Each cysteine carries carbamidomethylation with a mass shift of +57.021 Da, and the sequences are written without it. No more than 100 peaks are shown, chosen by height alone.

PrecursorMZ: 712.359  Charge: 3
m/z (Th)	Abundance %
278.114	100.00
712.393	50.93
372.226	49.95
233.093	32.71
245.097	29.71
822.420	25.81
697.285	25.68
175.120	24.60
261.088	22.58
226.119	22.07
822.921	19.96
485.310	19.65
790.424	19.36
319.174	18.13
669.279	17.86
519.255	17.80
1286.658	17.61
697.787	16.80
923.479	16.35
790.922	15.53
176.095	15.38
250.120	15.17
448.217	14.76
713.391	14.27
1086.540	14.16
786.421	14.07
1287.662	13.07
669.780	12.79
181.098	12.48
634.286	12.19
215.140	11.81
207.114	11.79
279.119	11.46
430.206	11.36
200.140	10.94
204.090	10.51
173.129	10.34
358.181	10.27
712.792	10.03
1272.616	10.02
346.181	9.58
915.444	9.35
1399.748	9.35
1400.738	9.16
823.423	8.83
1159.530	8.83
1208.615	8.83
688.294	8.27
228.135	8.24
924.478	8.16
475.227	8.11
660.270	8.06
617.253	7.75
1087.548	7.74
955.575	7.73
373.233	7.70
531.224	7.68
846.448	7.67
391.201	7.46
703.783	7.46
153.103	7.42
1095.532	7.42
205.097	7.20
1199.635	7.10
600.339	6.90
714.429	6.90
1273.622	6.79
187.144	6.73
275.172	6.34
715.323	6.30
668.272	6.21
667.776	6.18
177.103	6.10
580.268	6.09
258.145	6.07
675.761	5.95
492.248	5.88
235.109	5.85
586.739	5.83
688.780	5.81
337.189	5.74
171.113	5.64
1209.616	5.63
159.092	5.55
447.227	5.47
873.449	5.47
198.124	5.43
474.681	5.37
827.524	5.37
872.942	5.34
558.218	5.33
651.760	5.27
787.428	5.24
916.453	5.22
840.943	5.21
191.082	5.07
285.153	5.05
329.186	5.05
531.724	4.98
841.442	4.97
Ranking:
1) YNITPM[Oxidation]ISLYHWDLPQK (high)
Modifications: oxidation on M6
Elemental formula: C100H147N23O27S
Theoretical neutral mass: 2134.0557 Da
Intensity explained: 41%
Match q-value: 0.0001
Organism: Bombyx mori
Measured neutral mass: 2134.055 Da
Fragment matches: immonium W = 159.092, a2 = 250.120, y2-NH3 = 258.145, b2-NH3 = 261.088, y2 = 275.172, b2 = 278.114, b2 isotope = 279.119, int NIT = 329.186, int PM[Oxidation]I = 358.181, y3 = 372.226, b3 = 391.201, y4 = 485.310, b4 = 492.248, y5 = 600.339, y6 = 786.421, y6 isotope = 787.428, y13-CH4SO^2+ = 790.424, y13-CH4SO^2+ isotope = 790.922, y13^2+ = 822.420, y13^2+ isotope = 822.921, y13^2+ 2nd isotope = 823.423, y14-CH4SO^2+ = 840.943, y14-CH4SO^2+ isotope = 841.442, y14^2+ = 872.942, y14^2+ isotope = 873.449, y7 = 923.479, y7 isotope = 924.478, y8 = 1086.540, y8 isotope = 1087.548, y9 = 1199.635, y10 = 1286.658, y10 isotope = 1287.662, y11 = 1399.748

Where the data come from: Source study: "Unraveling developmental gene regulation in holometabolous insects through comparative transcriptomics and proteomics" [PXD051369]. Organism of origin: Bombyx mori. Recorded for this sample: material: whole animal; time: pupa, day 3 post-pupation; stage: pupa. Cleavage enzyme: trypsin. Acquisition: HCD on Orbitrap Exploris 480.